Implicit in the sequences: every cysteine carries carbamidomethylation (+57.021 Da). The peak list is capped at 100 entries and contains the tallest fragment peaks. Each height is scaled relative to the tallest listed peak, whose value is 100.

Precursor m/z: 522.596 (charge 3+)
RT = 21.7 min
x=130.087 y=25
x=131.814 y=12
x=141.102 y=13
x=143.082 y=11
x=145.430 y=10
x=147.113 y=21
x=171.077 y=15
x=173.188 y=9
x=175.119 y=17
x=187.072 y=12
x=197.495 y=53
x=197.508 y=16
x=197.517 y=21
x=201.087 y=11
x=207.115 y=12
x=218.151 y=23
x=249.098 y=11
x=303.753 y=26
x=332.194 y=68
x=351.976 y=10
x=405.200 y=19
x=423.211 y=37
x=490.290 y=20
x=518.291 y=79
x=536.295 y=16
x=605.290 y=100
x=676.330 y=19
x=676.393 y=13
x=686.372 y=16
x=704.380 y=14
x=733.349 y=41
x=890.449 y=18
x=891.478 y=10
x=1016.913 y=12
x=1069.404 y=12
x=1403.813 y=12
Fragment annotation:
147.113  y1 +K
218.151  y2 +A
332.194  y4 +GG
605.290  y7 +SGE
676.330  y8 +A
733.349  y9 +G
423.211  b3 +EHR
536.295  b4 +I
704.380  b6 +PA
890.449  b8 +EG
130.087  y1-NH3
249.098  b2-H2O
405.200  b3-H2O
686.372  b6-H2O
676.393  a6
187.072  internal EG
201.087  internal AE
Suggested sequence: EHRIPAEGASGEGGAK (high)
Modifications: none
Elemental formula: C64H104N22O24
Explained intensity: 56%
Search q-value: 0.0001
Organism: Equus caballus
Residues whose order the peaks leave open: E1-R3, P5-A6, S10-E12

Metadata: Source species: Equus caballus. Conditions of this sample: material: dental pulp of cheek tooth; extract: guanidine hydrochloride extract. Protease used: trypsin. Instrument of acquisition: Q Exactive HF.